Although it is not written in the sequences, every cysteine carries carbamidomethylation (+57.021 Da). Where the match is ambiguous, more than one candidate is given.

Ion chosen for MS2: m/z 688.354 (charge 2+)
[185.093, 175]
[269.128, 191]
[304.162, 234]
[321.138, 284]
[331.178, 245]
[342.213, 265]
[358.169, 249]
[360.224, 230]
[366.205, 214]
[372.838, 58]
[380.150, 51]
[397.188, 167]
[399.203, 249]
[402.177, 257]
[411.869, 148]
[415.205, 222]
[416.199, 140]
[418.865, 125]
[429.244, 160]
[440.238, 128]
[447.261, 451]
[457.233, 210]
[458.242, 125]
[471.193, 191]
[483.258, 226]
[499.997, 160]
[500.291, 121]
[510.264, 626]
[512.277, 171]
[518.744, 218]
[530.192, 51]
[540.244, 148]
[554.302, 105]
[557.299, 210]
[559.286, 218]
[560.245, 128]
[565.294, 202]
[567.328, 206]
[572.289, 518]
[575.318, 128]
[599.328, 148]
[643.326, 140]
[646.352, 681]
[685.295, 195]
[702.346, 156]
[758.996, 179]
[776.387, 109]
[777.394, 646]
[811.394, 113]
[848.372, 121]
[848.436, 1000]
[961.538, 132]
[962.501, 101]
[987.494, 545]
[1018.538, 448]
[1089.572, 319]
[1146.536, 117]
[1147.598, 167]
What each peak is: 269.128 is b4-H2O; 342.213 is y4-H2O; 358.169 is b5; 360.224 is y4; 397.188 is b6-H2O; 416.199 is y9-NH3++; 429.244 is y5-H2O; 447.261 is y5; 510.264 is b7-H2O; 557.299 is y6-H2O; 565.294 is y13-NH3++; 575.318 is y6; 646.352 is y7; 777.394 is y8; 848.436 is y9; 1018.538 is y11; 1089.572 is y12
Suggested sequence: SAAGAGLAMAQSAAAK
Confidence in the match: 99%
Formula: C56H98N18O20S
Monoisotopic mass: 1374.6925 Da
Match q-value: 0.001
Protein: DUF1318 domain-containing protein (CCNA_03667, A0A0H3CDZ2)
Species: Caulobacter vibrioides
Observed mass: 1374.693 Da
Residues the ladder does not order: S1-G4, G6-L7, A13-K16

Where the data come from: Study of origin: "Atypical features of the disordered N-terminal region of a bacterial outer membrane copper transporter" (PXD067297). The sample was taken from Caulobacter vibrioides NA1000. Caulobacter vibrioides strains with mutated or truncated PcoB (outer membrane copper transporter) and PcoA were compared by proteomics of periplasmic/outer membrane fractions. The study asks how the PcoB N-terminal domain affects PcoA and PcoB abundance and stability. Sample details: strain: NA1000; medium: PYE. The peptides result from digestion with trypsin. The experiment used timsTOF Pro as its mass spectrometer.